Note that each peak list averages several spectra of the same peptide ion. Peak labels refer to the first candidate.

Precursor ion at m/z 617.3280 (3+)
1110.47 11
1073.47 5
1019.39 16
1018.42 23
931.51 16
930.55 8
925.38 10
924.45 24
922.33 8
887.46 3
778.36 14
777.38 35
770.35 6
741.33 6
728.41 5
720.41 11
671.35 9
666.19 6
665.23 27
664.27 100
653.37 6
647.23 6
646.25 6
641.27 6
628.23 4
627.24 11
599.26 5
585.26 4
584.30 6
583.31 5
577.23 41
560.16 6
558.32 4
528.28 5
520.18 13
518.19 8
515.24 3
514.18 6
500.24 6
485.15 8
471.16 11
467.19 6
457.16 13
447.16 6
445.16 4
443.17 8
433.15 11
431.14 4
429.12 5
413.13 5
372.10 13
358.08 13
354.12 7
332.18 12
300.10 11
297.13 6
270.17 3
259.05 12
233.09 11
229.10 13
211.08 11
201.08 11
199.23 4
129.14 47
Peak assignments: 332.18 is y3 | 433.15 is y4 | 520.18 is y5 | 577.23 is y6 | 664.27 is y7 | 777.38 is y8 | 924.45 is y9 | 1110.47 is y10 | 514.18 is b5 | 627.24 is b6 | 1073.47 is b9 | 201.08 is y2-NH3 | 560.16 is y6-NH3 | 646.25 is y7-H2O | 647.23 is y7-NH3 | 528.28 is b9-H2O 2+ | 599.26 is a6 | 129.14 is a2 or y1-H2O | 515.24 is b5 isotope | 665.23 is y7 isotope | 778.36 is y8 isotope | 925.38 is y9 isotope
Likeliest peptide: GVVEELLWFISGSTNAK
Estimated confidence: 99%
Elemental formula: C85H132N20O26 | Intensity explained: 55% | Bond coverage: 10 of 16 | Residues the ladder does not order: G1-E5, N15-K17

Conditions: Taxonomy: Zea mays. Ion dissociation was performed by HCD. Fragment tolerance: 0.5 m/z.